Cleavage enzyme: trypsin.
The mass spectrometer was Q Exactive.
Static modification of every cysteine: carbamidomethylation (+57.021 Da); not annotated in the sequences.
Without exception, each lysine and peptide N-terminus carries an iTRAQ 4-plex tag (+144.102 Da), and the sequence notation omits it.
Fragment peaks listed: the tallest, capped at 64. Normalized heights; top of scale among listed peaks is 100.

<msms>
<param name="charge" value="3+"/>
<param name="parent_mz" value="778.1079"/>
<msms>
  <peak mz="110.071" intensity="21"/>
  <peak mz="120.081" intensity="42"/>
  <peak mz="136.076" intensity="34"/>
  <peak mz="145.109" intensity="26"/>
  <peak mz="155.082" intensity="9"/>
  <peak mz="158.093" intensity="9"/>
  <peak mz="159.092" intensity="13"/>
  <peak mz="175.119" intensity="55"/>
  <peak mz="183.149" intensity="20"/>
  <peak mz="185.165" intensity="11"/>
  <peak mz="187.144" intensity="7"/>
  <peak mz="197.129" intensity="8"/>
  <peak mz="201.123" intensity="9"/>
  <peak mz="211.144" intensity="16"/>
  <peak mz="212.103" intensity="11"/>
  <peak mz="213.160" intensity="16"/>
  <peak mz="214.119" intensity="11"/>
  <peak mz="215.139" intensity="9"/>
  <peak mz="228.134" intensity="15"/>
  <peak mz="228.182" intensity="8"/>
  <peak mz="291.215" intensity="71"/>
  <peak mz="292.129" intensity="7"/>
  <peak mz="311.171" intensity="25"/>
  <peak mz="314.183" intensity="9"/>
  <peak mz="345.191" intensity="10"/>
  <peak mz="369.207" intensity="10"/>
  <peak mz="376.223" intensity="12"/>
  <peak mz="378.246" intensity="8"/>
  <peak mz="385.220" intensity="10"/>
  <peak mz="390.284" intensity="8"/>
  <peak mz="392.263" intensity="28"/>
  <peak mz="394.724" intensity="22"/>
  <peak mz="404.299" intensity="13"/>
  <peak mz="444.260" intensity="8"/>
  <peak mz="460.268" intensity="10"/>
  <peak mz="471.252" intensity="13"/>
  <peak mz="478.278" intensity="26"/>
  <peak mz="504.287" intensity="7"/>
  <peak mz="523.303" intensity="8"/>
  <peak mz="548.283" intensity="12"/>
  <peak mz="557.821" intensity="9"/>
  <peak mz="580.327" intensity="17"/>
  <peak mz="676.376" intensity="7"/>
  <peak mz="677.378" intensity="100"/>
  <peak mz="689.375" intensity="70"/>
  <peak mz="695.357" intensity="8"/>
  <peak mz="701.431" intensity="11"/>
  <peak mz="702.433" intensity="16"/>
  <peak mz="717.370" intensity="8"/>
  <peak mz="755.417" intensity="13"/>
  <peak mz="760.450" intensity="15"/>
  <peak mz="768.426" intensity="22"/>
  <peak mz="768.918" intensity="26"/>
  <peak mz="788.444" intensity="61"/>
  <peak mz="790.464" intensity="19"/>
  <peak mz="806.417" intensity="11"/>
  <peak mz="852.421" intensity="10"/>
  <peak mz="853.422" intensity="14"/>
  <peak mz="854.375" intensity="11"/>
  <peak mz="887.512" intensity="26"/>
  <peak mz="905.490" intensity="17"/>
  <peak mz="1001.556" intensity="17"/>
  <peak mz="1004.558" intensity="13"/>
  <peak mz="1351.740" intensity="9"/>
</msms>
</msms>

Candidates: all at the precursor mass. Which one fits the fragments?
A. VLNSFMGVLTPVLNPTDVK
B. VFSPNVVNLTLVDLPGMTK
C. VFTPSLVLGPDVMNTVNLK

Choice B (VFSPNVVNLTLVDLPGMTK). For the b and y ions, the match counts are 2 for A, 13 for B and 3 for C.

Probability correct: 0.99
Annotation: y1 = 291.215, y2 = 392.263, y3 = 523.303, y4 = 580.327, y5 = 677.378, y6 = 790.464, y7 = 905.490, y8 = 1004.558, b3 = 478.278, b5 = 689.375, b6 = 788.444, b7 = 887.512, b8 = 1001.556, b3-H2O = 460.268, a6 = 760.450, internal PG = 155.082, internal LP-CO = 183.149, internal LV-CO = 185.165, internal LT-CO = 187.144, internal LT-H2O = 197.129, internal LP = 211.144, internal PN = 212.103, internal LV = 213.160, internal NV = 214.119, internal LT = 215.139, internal NL = 228.134, internal PNV = 311.171, immonium F = 120.081, whole tag = 145.109